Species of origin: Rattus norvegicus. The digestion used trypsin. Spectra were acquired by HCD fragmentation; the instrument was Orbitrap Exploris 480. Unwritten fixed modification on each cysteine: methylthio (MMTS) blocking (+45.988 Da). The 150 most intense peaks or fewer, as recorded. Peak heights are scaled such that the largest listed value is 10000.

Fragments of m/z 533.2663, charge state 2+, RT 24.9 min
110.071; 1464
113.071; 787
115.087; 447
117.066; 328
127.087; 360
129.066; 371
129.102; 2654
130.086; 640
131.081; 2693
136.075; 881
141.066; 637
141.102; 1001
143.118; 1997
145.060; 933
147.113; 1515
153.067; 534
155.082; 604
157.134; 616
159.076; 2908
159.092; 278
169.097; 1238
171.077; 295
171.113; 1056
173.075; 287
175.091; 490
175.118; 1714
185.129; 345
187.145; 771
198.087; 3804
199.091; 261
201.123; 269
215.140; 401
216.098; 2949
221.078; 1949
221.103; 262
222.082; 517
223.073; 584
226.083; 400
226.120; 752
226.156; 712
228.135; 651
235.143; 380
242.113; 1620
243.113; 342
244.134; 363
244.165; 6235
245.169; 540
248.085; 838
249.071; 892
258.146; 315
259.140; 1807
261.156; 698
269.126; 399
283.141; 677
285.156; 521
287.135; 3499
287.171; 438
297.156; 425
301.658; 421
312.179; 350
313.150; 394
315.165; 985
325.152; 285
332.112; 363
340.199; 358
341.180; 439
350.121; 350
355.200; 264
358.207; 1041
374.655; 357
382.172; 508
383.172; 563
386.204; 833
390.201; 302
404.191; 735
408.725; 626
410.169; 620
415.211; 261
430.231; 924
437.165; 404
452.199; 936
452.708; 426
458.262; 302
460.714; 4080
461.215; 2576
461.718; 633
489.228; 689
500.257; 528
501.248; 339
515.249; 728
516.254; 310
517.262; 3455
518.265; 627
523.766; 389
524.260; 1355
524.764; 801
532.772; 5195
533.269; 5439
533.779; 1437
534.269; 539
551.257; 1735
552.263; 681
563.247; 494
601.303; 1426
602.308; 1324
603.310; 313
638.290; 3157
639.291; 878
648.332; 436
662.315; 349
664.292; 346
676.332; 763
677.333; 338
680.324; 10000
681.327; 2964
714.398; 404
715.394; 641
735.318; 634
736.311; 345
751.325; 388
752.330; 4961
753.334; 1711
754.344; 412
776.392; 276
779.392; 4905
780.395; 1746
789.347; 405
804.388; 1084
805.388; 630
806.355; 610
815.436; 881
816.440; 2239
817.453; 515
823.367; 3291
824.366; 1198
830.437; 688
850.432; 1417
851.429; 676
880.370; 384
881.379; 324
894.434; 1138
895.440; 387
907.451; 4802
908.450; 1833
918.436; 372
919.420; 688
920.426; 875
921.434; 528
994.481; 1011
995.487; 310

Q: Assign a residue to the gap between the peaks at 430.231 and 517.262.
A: gap=87.031; residue=serine (S); residue mass=87.032

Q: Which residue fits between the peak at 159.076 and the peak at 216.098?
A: A gap of 57.022 fits glycine (G), residue mass 57.021.

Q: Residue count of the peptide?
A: It has 11 residues.

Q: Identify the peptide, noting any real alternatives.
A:
- ASGAVYSGEPK (confidence 0.99)

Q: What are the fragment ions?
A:
147.113  y1
244.165  y2
430.231  y4
517.262  y5
680.324  y6
779.392  y7
390.201  y7++
850.432  y8
907.451  y9
994.481  y10
159.076  b2
216.098  b3
287.135  b4
386.204  b5
919.420  b10
129.102  y1-H2O
130.086  y1-NH3
226.156  y2-H2O
355.200  y3-H2O
662.315  y6-H2O
489.228  y10-NH3++
141.066  b2-H2O
198.087  b3-H2O
269.126  b4-H2O
131.081  a2
259.140  a4
358.207  a5
524.260  precursor-H2O++
117.066  SG-CO internal
129.066  GA internal
143.118  AV-CO internal
145.060  SG internal
171.113  AV internal
228.135  GAV internal
315.165  SGAV internal
437.165  YSGE internal
136.075  Y immonium
199.091  b3-H2O 13C
245.169  y2 13C
518.265  y5 13C
524.764  precursor-H2O++ 13C
681.327  y6 13C
780.395  y7 13C
851.429  y8 13C
908.450  y9 13C
995.487  y10 13C

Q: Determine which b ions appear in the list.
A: b2, b3, b4, b5 and b10.

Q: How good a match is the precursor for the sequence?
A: We calculate m/z 533.2642, so the error is +3.9 ppm.

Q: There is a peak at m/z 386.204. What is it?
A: m/z: 386.204 | Ion: b5 | Description: the first 5 residues (ASGAV), charge 1+

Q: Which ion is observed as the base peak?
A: The annotation at m/z 680.324 is y6, which stands for the last 6 residues (YSGEPK), charge 1+.